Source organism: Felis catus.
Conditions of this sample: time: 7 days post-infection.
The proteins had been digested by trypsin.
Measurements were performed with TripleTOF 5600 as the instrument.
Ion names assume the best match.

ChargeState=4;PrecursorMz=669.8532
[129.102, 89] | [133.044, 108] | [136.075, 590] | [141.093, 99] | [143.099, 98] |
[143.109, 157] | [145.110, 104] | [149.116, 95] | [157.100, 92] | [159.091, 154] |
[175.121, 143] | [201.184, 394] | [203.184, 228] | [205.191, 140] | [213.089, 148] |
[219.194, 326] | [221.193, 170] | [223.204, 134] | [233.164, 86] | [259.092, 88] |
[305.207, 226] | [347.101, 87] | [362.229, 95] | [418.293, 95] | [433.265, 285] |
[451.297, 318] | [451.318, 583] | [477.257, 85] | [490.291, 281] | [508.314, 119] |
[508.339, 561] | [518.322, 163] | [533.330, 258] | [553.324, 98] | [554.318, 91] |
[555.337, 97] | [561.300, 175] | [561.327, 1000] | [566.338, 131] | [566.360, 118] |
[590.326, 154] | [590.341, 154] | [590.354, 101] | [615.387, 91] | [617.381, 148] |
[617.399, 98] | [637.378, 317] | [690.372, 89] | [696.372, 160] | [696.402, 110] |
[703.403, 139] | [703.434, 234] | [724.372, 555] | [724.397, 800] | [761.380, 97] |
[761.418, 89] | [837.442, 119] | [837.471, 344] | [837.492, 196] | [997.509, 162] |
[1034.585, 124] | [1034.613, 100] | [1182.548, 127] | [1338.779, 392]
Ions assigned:
Imm-C(cam) 133.044
Imm-Y 136.075
internal C[Carbamidomethyl]GE 347.101
b1 362.229
b2 433.265
y1 451.318
b3 490.291
y2 508.339
a4 533.330
b4 561.327
y3 637.378
b5 724.397
b6 837.471
y5 837.492
b7 997.509
Best candidate: [iTRAQ8plex]-GAGAYIC[Carbamidomethyl]GEETALIESIEGK[iTRAQ8plex], high
Mods: an iTRAQ 8-plex tag on the N-terminus, carbamidomethylation on C7 and an iTRAQ 8-plex tag on K20
Molecular formula: C102[13C]14H190N28[15N]2O39S
Precursor mass error: -3.8 ppm
Cleavages seen: 11 of 19
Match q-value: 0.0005
Protein match: NADH dehydrogenase [ubiquinone] flavoprotein 1, mitochondrial (NDUFV1, A0ABI7YUI9)
Protein positions: 200-219
Precursor neutral mass: 2675.384 Da